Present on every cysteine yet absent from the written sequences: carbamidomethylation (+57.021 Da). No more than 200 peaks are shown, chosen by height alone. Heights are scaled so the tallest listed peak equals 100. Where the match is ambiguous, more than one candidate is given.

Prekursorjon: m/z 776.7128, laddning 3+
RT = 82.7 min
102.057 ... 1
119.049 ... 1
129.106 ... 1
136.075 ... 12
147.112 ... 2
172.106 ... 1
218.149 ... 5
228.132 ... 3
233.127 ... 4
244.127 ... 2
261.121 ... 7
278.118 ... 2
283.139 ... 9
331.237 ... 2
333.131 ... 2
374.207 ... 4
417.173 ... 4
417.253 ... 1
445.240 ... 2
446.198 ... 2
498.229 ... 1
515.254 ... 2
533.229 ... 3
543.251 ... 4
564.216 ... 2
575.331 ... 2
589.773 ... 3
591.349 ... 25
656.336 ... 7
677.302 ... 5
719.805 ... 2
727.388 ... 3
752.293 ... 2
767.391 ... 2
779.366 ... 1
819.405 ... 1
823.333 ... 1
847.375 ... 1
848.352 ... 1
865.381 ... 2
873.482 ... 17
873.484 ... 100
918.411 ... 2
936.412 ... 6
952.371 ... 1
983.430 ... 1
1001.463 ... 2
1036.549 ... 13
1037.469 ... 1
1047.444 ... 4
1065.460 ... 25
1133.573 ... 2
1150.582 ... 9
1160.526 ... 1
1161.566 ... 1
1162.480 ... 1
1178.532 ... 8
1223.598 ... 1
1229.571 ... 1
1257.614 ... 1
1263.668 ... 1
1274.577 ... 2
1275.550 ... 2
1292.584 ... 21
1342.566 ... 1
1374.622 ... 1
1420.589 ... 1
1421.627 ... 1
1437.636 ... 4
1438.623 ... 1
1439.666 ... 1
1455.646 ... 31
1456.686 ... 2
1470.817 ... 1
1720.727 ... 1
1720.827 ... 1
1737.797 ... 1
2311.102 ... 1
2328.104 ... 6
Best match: LPEW[Trp->Kynurenin]M[Oxidation]TSAELNYPGQPYLAK
ID confidence: likely
Precursor neutral mass: 2327.117 Da
Annotated peaks:
ion	m/z
b_12	1455.646
y_5	591.349
b_9	1065.460
b_11	1292.584
y_8	873.482
y_9	1036.549
Imm-Y	136.075
y_10	1150.582
internal PGQ	283.139
b_10	1178.532
internal YP	261.121
internal PGQPYL	656.336
b_8	936.412
precursor	2328.104
y_2	218.149
b_5	677.302
b_9-H2O	1047.444
b_12-H2O	1437.636
internal YP-CO	233.127
internal PYL	374.207
internal PEW[Trp->Kynurenin]	417.173
internal LN	228.132
y_1	147.112
b_8-H2O	918.411
y_10-NH3	1133.573
internal PEW[Trp->Kynurenin]M[Oxidation]	564.216
y_14-NH3++	767.391
y_3	331.237
b_9-CH4SO	1001.463
b_11-NH3	1275.550
b_7	865.381
b_11-H2O	1274.577
internal PEW[Trp->Kynurenin]M[Oxidation]TS	752.293
b_10-H2O	1160.526
y_11	1263.668
b_7-H2O	847.375
b_15-NH3	1720.727
b_15	1737.797

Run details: Sample details: organism: Hordeum vulgare; strain: Golden Promise; material: embryo; extract: phosphopeptide enrichment (HAMMOC, titania). The peptides come from proteins digested with trypsin. The mass spectrometer used for acquisition was TripleTOF 5600.